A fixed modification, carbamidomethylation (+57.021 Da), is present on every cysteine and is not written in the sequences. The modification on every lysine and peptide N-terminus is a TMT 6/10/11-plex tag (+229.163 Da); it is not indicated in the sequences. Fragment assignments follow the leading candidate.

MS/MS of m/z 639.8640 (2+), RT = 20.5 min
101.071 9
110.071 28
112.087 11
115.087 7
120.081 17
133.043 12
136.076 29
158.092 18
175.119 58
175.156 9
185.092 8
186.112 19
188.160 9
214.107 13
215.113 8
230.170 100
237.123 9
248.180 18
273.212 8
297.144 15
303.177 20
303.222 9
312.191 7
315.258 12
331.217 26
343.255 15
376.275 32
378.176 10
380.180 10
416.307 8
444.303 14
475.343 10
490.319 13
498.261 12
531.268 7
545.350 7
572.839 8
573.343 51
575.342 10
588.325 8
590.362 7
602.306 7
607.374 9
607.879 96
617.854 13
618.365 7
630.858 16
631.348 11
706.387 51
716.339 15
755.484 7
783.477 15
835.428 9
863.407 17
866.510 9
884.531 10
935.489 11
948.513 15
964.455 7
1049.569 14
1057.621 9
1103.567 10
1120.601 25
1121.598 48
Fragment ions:
175.119	y1
706.387	y6
835.428	y7
948.513	y8
331.217	b1
444.303	b2
573.343	b3
783.477	b5
884.531	b6
158.092	y1-NH3
215.113	y2-NH3
378.176	y3-NH3
866.510	b6-H2O
303.222	a1
416.307	a2
545.350	a3
755.484	a5
630.858	p-H2O++
631.348	p-NH3++
312.191	int. PLT
112.087	imm R-NH3
136.076	imm Y
230.170	intact tag
Proposed peptide: TIEPLTYGR
Match confidence: 99%
Other candidates: nothing close
Chemical formula: C55[13C]4H96N13[15N]O17
Calculated mass: 1277.7182 Da
Mass error: -3.7 ppm
Cleavages seen: 6 of 8
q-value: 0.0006
Source protein: Activating signal cointegrator 1 complex subunit 3 (ascc3, F1NTD6)
Position in protein: 1818-1826
Neutral mass: 1277.713 Da
Order not fixed by the main ion series: P4-L5, Y7-G8

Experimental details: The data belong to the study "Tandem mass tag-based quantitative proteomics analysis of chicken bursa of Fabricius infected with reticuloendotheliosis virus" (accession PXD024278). Material from Gallus gallus was analysed. Peptides were generated by digestion with trypsin. The mass spectrometer used was Q Exactive Plus, with HCD as the fragmentation method.